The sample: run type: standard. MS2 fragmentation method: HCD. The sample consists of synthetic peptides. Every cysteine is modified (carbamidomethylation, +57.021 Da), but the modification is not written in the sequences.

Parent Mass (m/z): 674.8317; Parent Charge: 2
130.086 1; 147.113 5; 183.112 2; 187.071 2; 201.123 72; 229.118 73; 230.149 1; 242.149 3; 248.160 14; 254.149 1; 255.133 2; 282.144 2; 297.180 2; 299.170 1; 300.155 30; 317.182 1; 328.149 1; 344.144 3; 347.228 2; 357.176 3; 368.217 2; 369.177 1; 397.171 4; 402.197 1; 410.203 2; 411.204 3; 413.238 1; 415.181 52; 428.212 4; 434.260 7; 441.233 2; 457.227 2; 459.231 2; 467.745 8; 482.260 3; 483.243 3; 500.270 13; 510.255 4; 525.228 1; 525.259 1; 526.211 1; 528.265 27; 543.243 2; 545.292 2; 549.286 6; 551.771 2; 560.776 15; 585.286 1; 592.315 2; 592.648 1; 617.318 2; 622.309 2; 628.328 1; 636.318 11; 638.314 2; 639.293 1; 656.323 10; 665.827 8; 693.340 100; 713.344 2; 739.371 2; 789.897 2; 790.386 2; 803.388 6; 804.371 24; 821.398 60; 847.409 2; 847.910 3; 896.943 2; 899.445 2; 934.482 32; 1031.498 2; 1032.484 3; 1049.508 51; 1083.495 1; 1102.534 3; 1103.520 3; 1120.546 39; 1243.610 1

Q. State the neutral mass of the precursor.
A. With 1.00728 as the proton mass, (m/z − 1.00728) × 2 = 1347.649 Da.

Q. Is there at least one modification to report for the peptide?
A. No modifications to list.

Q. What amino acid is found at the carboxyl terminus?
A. K (lysine).

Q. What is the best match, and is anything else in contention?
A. DLADLQGSDSVTK 99%

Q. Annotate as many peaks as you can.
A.
y1+ 147.113
y2+ 248.160
y3+ 347.228
y4+ 434.260
y5+ 549.286
y6+ 636.318
y7+ 693.340
y8+ 821.398
y8++ 411.204
y9+ 934.482
y9++ 467.745
y10+ 1049.508
y10++ 525.259
y11+ 1120.546
y11++ 560.776
y12++ 617.318
b2+ 229.118
b3+ 300.155
b4+ 415.181
b5+ 528.265
b6+ 656.323
b7+ 713.344
y1-NH3+ 130.086
y2-H2O+ 230.149
y8-H2O+ 803.388
y8-NH3+ 804.371
y8-H2O++ 402.197
y9-NH3++ 459.231
y10-H2O+ 1031.498
y10-NH3+ 1032.484
y11-H2O+ 1102.534
y11-NH3+ 1103.520
y11-H2O++ 551.771
b3-H2O+ 282.144
b4-H2O+ 397.171
b5-H2O+ 510.255
b6-H2O+ 638.314
b6-NH3+ 639.293
b11-H2O+ 1083.495
a2+ 201.123
a5+ 500.270
a6+ 628.328
prec-H2O++ 665.827
internal AD 187.071
internal LQ 242.149
internal LQG 299.170
internal DLQ 357.176
internal LADL 413.238
internal ADLQ 428.212

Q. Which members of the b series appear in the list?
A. b2, b3, b4, b5, b6 and b7.

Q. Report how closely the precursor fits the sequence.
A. Against the calculated m/z of 674.8332, the error is -2.2 ppm.